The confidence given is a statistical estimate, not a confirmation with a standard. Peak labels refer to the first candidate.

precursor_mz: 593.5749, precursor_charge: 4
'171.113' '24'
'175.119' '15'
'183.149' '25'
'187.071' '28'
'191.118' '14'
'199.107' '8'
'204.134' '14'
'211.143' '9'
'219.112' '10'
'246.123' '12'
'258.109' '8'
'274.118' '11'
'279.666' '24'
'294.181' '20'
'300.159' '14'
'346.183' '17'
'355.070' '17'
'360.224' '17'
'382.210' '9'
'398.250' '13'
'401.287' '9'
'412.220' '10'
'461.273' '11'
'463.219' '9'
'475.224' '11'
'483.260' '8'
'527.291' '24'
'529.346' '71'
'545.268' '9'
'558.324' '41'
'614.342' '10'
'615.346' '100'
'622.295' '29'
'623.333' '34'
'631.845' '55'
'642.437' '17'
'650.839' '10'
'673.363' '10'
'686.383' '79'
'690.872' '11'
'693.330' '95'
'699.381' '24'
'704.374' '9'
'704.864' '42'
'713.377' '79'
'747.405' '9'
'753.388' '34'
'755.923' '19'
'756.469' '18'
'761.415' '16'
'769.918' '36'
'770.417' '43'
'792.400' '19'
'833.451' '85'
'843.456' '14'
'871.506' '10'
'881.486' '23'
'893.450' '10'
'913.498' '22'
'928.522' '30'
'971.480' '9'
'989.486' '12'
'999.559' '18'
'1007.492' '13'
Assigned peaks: int. GL 171.113 | int. PI-CO 183.149 | b4-NH3++ 191.118 | int. PT 199.107 | y2+ 204.134 | int. PI 211.143 | int. FA 219.112 | y6++ 279.666 | y4+ 360.224 | int. PIGN 382.210 | b4+ 398.250 | int. PTGVG 412.220 | y5+ 461.273 | b5+ 527.291 | int. PIGNY 545.268 | y6+ 558.324 | y7+ 615.346 | b12-NH3++ 623.333 | b12++ 631.845 | y8+ 686.383 | b13-H2O++ 704.374 | b13-NH3++ 704.864 | b13++ 713.377 | b7+ 753.388 | b14++ 769.918 | b14++ M+1 770.417 | y9+ 833.451 | b15++ 843.456 | b8+ 881.486 | y10-H2O+ 928.522
Possible identities:
1. AGLREPEKPIGNYLFAGPTGVGK (99%)
Chemical formula: C108H171N29O31
Precursor error: +0.4 ppm
Backbone bonds with an ion: 13 of 22
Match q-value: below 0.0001
Protein match: ATP-dependent Clp protease, ATP-binding subunit clpA (Pden_3812, A1B8N4)
Species: Paracoccus denitrificans
Neutral mass: 2370.270 Da
Order not shown by the fragments: A1-R4, P6-E7, P9-N12, G20-V21, G22-K23

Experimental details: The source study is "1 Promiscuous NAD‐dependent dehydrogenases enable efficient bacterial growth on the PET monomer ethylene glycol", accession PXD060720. Biological source: Paracoccus denitrificans SD1. Sample conditions: material: cells. The digest was prepared with trypsin. Data were collected with HCD fragmentation on Orbitrap Exploris 480.